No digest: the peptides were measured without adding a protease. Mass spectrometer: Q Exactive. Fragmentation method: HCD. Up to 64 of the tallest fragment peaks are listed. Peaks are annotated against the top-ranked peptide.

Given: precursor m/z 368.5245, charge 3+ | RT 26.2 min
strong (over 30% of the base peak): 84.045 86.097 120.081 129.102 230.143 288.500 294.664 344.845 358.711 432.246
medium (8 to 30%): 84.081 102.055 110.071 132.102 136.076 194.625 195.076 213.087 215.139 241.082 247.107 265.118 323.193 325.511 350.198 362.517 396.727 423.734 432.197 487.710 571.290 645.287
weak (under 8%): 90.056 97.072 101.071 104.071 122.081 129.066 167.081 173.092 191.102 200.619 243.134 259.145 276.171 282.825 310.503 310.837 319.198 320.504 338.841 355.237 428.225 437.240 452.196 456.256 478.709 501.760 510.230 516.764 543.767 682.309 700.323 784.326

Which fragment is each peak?
90.06: y1, 230.14: y4^2+, 294.66: y5^2+, 358.71: y6^2+, 432.25: y7^2+, 288.50: y7^3+, 241.08: b2, 645.29: b5, 571.29: y5-17, 350.20: y6-17^2+, 423.73: y7-17^2+, 84.05: a1, 213.09: a2, 362.52: prec-18^3+, 276.17: int FK, 84.08: immonium K-17, 101.07: immonium Q, 102.06: immonium E, 120.08: immonium F

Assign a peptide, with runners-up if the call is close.
  [Gln->pyro-Glu]-QEFKEGRRA [99%]